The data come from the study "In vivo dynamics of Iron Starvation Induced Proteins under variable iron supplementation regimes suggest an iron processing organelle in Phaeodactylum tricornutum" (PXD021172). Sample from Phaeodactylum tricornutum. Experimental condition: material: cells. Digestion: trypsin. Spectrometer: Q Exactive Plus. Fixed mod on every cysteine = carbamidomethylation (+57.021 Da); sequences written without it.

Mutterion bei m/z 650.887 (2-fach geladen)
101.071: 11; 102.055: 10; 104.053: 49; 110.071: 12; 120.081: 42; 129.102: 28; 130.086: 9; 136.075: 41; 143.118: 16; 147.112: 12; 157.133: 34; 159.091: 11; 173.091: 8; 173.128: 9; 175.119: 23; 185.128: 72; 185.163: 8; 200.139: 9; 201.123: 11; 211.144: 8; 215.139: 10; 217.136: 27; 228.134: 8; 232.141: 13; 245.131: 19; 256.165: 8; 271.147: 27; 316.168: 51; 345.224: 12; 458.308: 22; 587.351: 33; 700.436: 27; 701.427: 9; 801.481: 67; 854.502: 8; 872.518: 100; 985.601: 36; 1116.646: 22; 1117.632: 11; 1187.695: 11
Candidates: unknown
Observed mass: 1299.759 Da